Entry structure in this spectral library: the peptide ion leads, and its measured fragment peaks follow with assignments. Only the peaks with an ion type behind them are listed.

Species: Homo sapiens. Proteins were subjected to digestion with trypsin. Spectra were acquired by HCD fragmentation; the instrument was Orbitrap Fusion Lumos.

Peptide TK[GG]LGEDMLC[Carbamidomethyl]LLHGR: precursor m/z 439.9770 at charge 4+
175.118 [16] <y1>
187.071 [16] <internal-GE>
219.080 [22] <internal-DM-CO>
232.140 [48] <y2>
246.127 [32] <internal-LC[Carbamidomethyl]-CO>
247.074 [15] <internal-DM>
274.122 [40] <internal-LC[Carbamidomethyl]>
302.098 [15] <internal-GED>
344.194 [22] <b2>
369.199 [89] <y3>
378.203 [61] <y6++>
434.746 [41] <y7++>
457.277 [13] <b3>
482.284 [100] <y4>
500.265 [20] <y8++>
595.368 [82] <y5>
755.398 [97] <y6>
758.371 [21] <b6>
868.485 [36] <y7>
Posterior probability: 99%

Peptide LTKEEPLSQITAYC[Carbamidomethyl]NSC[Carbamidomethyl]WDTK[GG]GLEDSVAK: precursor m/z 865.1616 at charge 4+
216.098 [27] <internal-SQ>
218.150 [28] <y2>
404.251 [32] <y4>
504.772 [26] <b9-H2O++>
513.774 [21] <b9++>
519.273 [24] <y5>
601.317 [32] <b5>
611.845 [15] <b11-H2O++>
620.844 [26] <b11++>
648.324 [30] <y6>
811.452 [53] <b7>
818.425 [90] <y8>
898.482 [20] <b8>
983.931 [23] <y16-NH3++>
992.428 [49] <y16++>
992.927 [66] <y16++ M+1>
1026.545 [80] <b9>
1073.964 [70] <y17++>
1109.481 [73] <y18++>
1151.504 [23] <y19-NH3++>
1160.004 [100] <y19++>
1216.535 [15] <y20++>
1217.046 [26] <y20++ M+1>
1276.634 [29] <y11>
1462.701 [37] <y12>
Posterior probability: 99%